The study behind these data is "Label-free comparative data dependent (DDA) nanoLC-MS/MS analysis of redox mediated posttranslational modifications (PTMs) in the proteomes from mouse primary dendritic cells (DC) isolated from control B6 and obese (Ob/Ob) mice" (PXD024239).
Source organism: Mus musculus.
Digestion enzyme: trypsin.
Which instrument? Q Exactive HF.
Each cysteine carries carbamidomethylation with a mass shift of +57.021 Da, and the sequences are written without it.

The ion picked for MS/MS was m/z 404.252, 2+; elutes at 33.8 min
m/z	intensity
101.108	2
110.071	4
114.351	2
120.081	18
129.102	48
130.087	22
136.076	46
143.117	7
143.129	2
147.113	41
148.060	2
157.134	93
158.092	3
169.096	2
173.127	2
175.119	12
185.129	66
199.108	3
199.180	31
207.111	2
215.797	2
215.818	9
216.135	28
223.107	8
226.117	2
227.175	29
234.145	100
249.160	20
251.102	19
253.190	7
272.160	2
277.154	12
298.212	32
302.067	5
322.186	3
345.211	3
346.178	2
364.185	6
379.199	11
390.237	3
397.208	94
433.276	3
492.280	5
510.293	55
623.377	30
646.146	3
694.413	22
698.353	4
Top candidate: LAILYSK [very high]
Mods: none
Formula: C39H66N8O10
Theoretical neutral mass: 806.4902 Da
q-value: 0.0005
Residues the ladder does not order: none
Marked peaks: immonium K at 101.108, y(1)-H2O at 129.102, y(1)-NH3 at 130.087, immonium Y at 136.076, y(1) at 147.113, a(2) at 157.134, b(2) at 185.129, int. IL-CO at 199.180, y(2)-H2O at 216.135, int. YS-CO at 223.107, int. IL at 227.175, y(2) at 234.145, int. LY-CO at 249.160, int. YS at 251.102, int. LY at 277.154, b(3) at 298.212, int. LYS-H2O at 346.178, int. LYS at 364.185, y(3)-H2O at 379.199, int. ILY at 390.237, y(3) at 397.208, y(4)-H2O at 492.280, y(4) at 510.293, y(5) at 623.377, y(6) at 694.413